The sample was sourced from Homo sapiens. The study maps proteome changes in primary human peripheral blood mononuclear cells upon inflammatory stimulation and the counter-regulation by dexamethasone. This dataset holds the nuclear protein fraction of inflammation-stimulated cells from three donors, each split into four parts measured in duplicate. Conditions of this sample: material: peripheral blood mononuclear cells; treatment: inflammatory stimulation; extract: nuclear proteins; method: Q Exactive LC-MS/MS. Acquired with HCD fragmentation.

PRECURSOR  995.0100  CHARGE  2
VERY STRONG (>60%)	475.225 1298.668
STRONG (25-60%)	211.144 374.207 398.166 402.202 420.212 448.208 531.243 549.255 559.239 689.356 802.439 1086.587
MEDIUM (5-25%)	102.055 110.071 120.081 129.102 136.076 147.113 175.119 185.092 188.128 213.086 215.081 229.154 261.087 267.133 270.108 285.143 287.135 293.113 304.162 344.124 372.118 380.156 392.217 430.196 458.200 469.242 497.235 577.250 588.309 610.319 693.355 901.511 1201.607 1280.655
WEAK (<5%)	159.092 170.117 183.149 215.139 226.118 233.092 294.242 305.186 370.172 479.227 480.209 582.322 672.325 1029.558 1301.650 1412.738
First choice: [Acetyl]-RSYELPDGQVITIGNER, almost certain
Precursor error: +4.6 ppm
Explained intensity: 46%
From protein: Beta-actin-like protein 2 (ACTBL2, Q562R1)
Residues: 239-255
Neutral mass: 1988.005 Da
Order not shown by the fragments: R1-L5, G14-N15
Annotated peaks:
y1+: 175.119
y2+: 304.162
y4+: 475.225
y5+: 588.309
y6+: 689.356
y7+: 802.439
y8+: 901.511
y9+: 1029.558
y10+: 1086.587
y11+: 1201.607
y12+: 1298.668
y2-NH3+: 287.135
y4-NH3+: 458.200
y6-NH3+: 672.325
y12-H2O+: 1280.655
int PDG: 270.108
int PDGQ: 398.166
int PDGQV: 497.235
int PDGQVI: 610.319
E immonium: 102.055
Y immonium: 136.076